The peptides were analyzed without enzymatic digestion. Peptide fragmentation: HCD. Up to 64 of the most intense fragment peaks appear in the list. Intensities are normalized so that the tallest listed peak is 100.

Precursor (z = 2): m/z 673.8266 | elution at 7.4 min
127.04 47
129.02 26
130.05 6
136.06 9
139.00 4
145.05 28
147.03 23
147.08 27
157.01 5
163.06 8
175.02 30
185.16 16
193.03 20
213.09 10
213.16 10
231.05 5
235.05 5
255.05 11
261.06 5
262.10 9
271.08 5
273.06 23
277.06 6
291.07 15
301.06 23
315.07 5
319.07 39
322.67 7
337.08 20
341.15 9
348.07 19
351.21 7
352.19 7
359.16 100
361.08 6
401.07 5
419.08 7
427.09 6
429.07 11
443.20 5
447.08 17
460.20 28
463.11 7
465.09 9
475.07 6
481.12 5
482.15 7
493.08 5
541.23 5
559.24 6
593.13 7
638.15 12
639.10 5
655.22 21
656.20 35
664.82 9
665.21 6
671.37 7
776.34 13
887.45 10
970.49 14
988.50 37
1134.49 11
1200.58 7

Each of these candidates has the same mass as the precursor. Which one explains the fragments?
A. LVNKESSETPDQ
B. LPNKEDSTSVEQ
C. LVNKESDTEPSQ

A, peptide LVNKESSETPDQ. Matched b and y ions by option: 10 for A, 2 for B and 7 for C.

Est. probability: 99%
Identified fragments: y1+ at 147.08, y2+ at 262.10, y3+ at 359.16, y4+ at 460.20, y10+ at 1134.49, b2+ at 213.16, b6+ at 671.37, b8+ at 887.45, b9+ at 988.50, b11+ at 1200.58, y1-NH3+ at 130.05, y3-H2O+ at 341.15, y10-NH3++ at 559.24, b9-H2O+ at 970.49, a2+ at 185.16, prec-H2O++ at 664.82